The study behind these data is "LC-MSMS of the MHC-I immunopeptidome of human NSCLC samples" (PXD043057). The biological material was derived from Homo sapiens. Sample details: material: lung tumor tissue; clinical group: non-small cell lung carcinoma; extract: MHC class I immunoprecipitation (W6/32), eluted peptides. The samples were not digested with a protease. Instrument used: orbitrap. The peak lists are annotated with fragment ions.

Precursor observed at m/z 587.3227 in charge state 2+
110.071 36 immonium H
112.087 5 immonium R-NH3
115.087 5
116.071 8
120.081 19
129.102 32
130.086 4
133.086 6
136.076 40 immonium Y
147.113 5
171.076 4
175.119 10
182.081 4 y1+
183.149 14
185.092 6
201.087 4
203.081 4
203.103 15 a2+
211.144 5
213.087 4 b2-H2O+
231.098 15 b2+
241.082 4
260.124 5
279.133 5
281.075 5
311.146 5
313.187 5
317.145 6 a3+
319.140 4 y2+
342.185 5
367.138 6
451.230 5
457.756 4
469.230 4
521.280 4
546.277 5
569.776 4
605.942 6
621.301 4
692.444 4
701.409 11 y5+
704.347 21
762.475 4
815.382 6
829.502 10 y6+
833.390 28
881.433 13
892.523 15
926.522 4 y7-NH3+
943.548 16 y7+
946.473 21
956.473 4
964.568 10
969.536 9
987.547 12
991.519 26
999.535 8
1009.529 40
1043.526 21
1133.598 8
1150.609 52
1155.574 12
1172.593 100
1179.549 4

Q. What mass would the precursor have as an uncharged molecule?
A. 1172.631 Da, the result of (m/z minus 1.00728) times 2.

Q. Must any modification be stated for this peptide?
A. No, nothing to report.

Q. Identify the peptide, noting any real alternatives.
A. TENKLRLHY
Certainty: 0.99

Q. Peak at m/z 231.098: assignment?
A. The peak at m/z 231.098 is the ion b2+, which here means the first 2 residues (TE), charge 1+.

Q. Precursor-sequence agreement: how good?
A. The computed m/z is 587.3224; the error is therefore +0.5 ppm.